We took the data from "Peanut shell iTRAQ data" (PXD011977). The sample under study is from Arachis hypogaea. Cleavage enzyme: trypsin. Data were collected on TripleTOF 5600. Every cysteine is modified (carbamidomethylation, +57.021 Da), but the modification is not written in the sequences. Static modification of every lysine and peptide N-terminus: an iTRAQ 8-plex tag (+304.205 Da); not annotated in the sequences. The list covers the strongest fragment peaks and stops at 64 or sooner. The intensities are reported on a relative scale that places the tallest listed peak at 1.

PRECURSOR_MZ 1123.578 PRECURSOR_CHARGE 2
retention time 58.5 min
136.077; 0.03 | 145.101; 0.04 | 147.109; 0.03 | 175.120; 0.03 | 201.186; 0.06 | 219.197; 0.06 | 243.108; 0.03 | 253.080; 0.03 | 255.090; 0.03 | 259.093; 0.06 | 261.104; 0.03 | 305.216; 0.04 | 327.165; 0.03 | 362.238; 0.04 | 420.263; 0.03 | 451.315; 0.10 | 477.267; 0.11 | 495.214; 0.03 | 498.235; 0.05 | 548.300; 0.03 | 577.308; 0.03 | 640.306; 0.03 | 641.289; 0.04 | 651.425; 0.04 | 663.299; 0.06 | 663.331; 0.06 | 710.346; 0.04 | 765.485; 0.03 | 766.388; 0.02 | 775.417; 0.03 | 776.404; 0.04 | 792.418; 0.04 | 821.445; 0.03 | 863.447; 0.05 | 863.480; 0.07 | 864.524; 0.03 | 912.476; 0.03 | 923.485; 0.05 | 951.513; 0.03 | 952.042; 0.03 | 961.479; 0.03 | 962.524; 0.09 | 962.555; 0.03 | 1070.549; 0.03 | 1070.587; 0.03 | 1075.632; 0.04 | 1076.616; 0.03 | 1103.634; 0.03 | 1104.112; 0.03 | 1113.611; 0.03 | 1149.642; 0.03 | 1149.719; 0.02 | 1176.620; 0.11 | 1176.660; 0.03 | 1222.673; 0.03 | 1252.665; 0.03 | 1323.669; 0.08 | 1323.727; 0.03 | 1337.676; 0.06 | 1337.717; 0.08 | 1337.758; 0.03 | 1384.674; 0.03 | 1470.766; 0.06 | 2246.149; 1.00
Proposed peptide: GDADIFFPTDFWLLER (confident, 99%)
PTMs: only the fixed ones | Elemental formula: C100[13C]7H152N23[15N]O29 | Calculated mass: 2245.1362 Da | Cleavages seen: 9 of 15 | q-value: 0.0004 | Measured neutral mass: 2245.141 Da | Order not shown by the fragments: P8-D10, F11-E15
Labelled peaks: 175.120 (y1); 305.216 (cleaved tag); 362.238 (b1); 477.267 (b2); 548.300 (b3); 663.331 (b4); 776.404 (b5); 792.418 (y12^2); 863.480 (y6); 923.485 (b6); 961.479 (y7-NH3); 1070.549 (b7); 1176.620 (y9); 1323.669 (y10); 1470.766 (y11); 2246.149 (precursor)